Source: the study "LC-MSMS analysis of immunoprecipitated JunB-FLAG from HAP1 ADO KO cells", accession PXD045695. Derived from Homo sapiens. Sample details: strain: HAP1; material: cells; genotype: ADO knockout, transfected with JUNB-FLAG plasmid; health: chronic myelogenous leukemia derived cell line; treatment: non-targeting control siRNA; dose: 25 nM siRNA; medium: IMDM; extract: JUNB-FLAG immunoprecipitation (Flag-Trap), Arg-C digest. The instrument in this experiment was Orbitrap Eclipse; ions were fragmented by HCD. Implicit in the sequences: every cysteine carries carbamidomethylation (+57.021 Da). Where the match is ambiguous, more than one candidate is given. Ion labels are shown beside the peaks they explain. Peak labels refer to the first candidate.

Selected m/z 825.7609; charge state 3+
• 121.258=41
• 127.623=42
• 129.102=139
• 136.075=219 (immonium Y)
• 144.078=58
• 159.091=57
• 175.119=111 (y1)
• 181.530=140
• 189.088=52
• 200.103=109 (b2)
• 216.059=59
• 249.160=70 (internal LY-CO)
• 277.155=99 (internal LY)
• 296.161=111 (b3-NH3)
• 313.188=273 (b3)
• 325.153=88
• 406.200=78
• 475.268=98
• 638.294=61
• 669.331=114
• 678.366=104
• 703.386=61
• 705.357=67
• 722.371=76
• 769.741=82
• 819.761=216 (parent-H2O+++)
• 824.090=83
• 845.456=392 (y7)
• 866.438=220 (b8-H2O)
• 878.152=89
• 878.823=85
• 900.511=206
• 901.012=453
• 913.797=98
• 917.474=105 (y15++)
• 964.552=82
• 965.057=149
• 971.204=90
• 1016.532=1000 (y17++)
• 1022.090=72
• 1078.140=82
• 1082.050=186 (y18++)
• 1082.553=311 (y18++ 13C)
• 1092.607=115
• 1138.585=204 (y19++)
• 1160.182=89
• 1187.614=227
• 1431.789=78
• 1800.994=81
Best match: QALMPTLEALYRQDPESLPFR
Certainty: high
PTMs: none
Formula: C111H175N29O33S
Error: -0.8 ppm
Matched intensity: 51%
Cleavages seen: 6 of 20
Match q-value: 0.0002
Observed mass: 2474.261 Da
Stretches of unproven order: Q1-A2, P5-T6, L7-D14, P15-F20